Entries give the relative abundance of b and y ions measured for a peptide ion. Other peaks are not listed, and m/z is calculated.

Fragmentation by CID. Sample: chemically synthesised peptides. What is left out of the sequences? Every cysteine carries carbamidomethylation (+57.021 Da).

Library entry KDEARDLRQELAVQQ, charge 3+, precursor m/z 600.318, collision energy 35
275.135	20	y2
358.172	20	b6 2+
542.809	30	y9 2+
556.794	30	b9 2+
558.325	10	y5
621.315	20	b10 2+
678.373	50	y11 2+
713.376	100	b12 2+
713.892	90	y12 2+
715.337	20	b6
762.910	609	b13 2+
778.413	30	y13 2+
826.939	999	b14 2+
828.421	200	b7
835.926	70	y14 2+

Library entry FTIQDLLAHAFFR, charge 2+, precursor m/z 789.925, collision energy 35
249.123	20	b2
322.187	60	y2
374.698	20	y6 2+
431.240	20	y7 2+
469.256	180	y3
487.782	20	y8 2+
490.266	20	b4
540.293	430	y4
545.296	30	y9 2+
605.293	70	b5
609.325	180	y10 2+
665.867	480	y11 2+
677.352	839	y5
702.869	20	b12 2+
716.391	130	y12 2+
718.377	50	b6
748.389	999	y6
831.461	30	b7
861.473	639	y7
902.498	40	b8
974.557	450	y8
1039.557	160	b9
1089.584	470	y9
1110.594	130	b10
1217.643	170	y10
1257.663	80	b11
1330.727	60	y11
1404.731	50	b12
1431.774	10	y12

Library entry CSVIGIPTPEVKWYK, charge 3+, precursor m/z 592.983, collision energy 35
248.070	80	b2
347.138	240	b3
362.213	10	y5 2+
460.222	110	b4
475.261	160	y7 2+
496.255	20	y3
517.244	30	b5
574.311	579	y9 2+
624.350	10	y4
630.328	130	b6
659.364	999	y11 2+
715.906	969	y12 2+
723.419	20	y5
727.381	60	b7
734.387	130	b13 2+
765.440	519	y13 2+
808.956	80	y14 2+
815.919	20	b14 2+
828.428	20	b8
949.514	100	y7
1147.615	60	y9

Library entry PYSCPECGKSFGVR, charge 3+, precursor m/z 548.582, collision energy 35
261.123	70	b2
331.209	10	y3
348.155	20	b3
455.732	80	y8 2+
508.186	30	b4
520.253	10	y9 2+
540.218	20	b9 2+
565.309	50	y5
568.779	180	y10 2+
648.795	50	y11 2+
692.311	999	y12 2+
693.404	160	y6
734.281	10	b6
750.426	20	y7
773.842	350	y13 2+
1136.552	20	y10

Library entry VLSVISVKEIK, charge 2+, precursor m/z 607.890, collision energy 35
213.160	150	b2
260.197	400	y2
300.192	120	b3
352.221	30	y6 2+
389.239	100	y3
399.260	110	b4
408.763	80	y7 2+
458.297	70	y8 2+
501.813	999	y9 2+
512.344	80	b5
517.334	140	y4
534.837	10	b10 2+
558.355	290	y10 2+
599.376	679	b6
616.403	100	y5
698.445	20	b7
703.435	759	y6
816.519	709	y7
826.540	40	b8
915.587	140	y8
955.582	669	b9
1002.619	719	y9
1068.666	200	b10
1115.703	20	y10

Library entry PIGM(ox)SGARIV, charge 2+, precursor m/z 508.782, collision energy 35
211.144	190	b2
231.170	20	y2
268.166	60	b3
375.202	10	y7 2+
387.271	50	y3
393.700	290	b8 2+
403.713	10	y8 2+
415.201	100	b4
450.242	470	b9 2+
458.309	40	y4
460.255	60	y9 2+
515.330	120	y5
602.362	270	y6
630.292	10	b7
749.397	80	y7
786.393	30	b8
806.419	999	y8
919.503	80	y9

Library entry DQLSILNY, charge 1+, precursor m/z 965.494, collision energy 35
296.124	64	y2
357.177	192	b3
409.208	179	y3
444.209	77	b4
522.292	205	y4
557.293	307	b5
609.324	154	y5
670.377	999	b6
722.408	333	y6
784.420	871	b7

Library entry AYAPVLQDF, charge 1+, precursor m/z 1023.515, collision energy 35
409.172	20	y3
502.266	60	b5
522.256	80	y4
615.350	180	b6
718.377	999	y6
743.409	230	b7
789.414	330	y7
858.436	160	b8

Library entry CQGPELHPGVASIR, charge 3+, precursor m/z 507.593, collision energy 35
175.119	30	y1
223.640	10	y4 2+
288.203	50	y2
289.096	170	b2
346.118	70	b3
350.211	460	y7 2+
375.235	40	y3
411.682	200	b7 2+
418.741	80	y8 2+
443.171	40	b4
446.272	100	y4
460.208	30	b8 2+
475.283	360	y9 2+
488.719	70	b9 2+
538.253	30	b10 2+
539.804	50	y10 2+
545.341	50	y5
572.213	80	b5
573.772	270	b11 2+
588.330	210	y11 2+
602.362	90	y6
616.841	999	y12 2+
617.288	829	b12 2+
673.830	50	b13 2+
685.297	60	b6
699.415	539	y7
822.356	90	b7
836.474	30	y8

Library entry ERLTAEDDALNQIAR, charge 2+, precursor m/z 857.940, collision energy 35
286.151	30	b2
359.240	20	y3
399.235	10	b3
465.712	20	b8 2+
487.299	30	y4
500.283	10	b4
571.320	30	b5
601.342	60	y5
614.794	20	b11 2+
678.823	20	b12 2+
700.362	120	b6
714.426	50	y6
715.368	20	y13 2+
785.463	999	y7
793.418	450	y14 2+
815.389	579	b7
900.490	709	y8
930.416	659	b8
1001.453	50	b9
1015.517	220	y9
1114.537	70	b10
1144.559	90	y10
1215.596	100	y11
1228.580	40	b11
1316.644	90	y12
1356.639	40	b12
1429.728	110	y13
1469.723	20	b13
1540.760	70	b14

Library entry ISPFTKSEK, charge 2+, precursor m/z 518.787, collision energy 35
201.123	40	b2
363.187	10	y3
418.729	999	y7 2+
462.245	160	y8 2+
491.282	10	y4
592.330	30	y5
739.398	20	y6
836.451	190	y7
890.462	10	b8

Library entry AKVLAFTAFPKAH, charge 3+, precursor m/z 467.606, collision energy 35
156.077	30	y1
200.139	150	b2
206.650	10	b4 2+
226.634	50	y4 2+
227.114	30	y2
299.208	80	b3
300.169	90	y5 2+
335.687	30	y6 2+
355.209	30	y3
366.226	30	b7 2+
386.211	50	y7 2+
401.745	30	b8 2+
412.292	50	b4
452.262	470	y4
459.745	140	y8 2+
483.329	40	b5
495.264	210	y9 2+
551.806	360	y10 2+
587.853	30	b11 2+
599.330	160	y5
601.340	999	y11 2+
623.371	70	b12 2+
630.397	40	b6
665.388	10	y12 2+
670.367	70	y6
731.445	40	b7
771.415	60	y7
802.482	120	b8
918.483	20	y8
949.551	20	b9
989.520	10	y9
1046.603	10	b10